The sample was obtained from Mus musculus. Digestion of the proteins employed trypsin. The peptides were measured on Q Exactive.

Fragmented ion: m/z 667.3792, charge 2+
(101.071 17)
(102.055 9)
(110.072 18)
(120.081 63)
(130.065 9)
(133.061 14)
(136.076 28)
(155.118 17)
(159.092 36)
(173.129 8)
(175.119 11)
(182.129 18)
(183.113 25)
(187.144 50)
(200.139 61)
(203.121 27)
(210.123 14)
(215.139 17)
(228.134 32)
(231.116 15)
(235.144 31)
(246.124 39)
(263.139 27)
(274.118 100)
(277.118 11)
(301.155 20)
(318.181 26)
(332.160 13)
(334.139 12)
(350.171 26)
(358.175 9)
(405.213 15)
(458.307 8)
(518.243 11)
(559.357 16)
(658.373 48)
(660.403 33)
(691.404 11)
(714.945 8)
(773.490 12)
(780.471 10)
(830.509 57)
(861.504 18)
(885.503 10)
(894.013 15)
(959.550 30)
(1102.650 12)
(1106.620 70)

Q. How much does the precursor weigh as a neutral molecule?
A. The calculation (m/z − 1.00728) × 2 returns 1332.744 Da.

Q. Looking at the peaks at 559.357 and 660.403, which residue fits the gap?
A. The step is 101.046; threonine (T) has residue mass 101.048 and matches it.

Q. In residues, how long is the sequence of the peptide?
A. Peptide length = 12 residues.

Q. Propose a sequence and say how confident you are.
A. QVFEGLTTGLLR
Probability: 0.99

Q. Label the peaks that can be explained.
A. a1 101.071, E immonium 102.055, F immonium 120.081, y1 175.119, internal LT-CO 187.144, a2 200.139, b2-H2O 210.123, internal LT 215.139, b2 228.134, internal FE 277.118, internal FEG 334.139, b3-NH3 358.175, y4 458.307, y5 559.357, precursor-H2O(2+) 658.373, y6 660.403, y7 773.490, y8 830.509, y9 959.550, y10 1106.620

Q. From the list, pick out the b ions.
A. b2.

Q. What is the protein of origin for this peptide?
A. S phase cyclin A-associated protein in the ER (Scaper, F8VQ70), residues 1043 to 1054.

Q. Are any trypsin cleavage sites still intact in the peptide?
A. No missed sites.